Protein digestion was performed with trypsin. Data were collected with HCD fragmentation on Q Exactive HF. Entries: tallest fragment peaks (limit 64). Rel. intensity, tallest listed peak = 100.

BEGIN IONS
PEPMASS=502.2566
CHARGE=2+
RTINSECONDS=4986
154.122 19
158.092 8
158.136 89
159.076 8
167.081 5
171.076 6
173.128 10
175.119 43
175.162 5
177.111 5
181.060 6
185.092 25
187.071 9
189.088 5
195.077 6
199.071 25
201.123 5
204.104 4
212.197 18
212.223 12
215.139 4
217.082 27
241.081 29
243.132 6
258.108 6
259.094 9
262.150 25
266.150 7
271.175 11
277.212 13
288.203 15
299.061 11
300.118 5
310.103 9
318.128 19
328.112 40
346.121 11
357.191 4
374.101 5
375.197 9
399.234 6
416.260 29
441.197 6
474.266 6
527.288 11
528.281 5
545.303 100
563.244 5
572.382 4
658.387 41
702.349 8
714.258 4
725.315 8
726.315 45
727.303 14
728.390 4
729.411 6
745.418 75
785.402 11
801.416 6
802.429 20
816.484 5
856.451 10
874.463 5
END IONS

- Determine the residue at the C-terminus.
  Residue: arginine (R).

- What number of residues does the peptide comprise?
  A total of 8 residues.

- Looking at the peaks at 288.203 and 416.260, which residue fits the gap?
  Gap 128.057: glutamine (Q), residue mass 128.059.

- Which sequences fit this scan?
  * [+42.0106]-SESIEQLR (prob. 99%)

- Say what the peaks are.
  - 158.092: y1-NH3
- 173.128: int SI-CO
- 175.119: y1
- 189.088: int ES-CO
- 199.071: int ES-H2O
- 201.123: int SI
- 215.139: int IE-CO
- 217.082: int ES
- 241.081: b2-H2O
- 243.132: int IE
- 258.108: int EQ
- 259.094: b2
- 271.175: y2-NH3
- 288.203: y2
- 318.128: a3
- 328.112: b3-H2O
- 346.121: b3
- 399.234: y3-NH3
- 416.260: y3
- 441.197: b4-H2O
- 527.288: y4-H2O
- 528.281: y4-NH3
- 545.303: y4
- 658.387: y5
- 728.390: y6-NH3
- 745.418: y6
- 856.451: y7-H2O
- 874.463: y7

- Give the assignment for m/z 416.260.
  The ion y3 accounts for m/z 416.260: the last 3 residues (QLR), charge 1+.

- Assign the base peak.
  Assignment for m/z 545.303: y4, i.e. the last 4 residues (EQLR), charge 1+.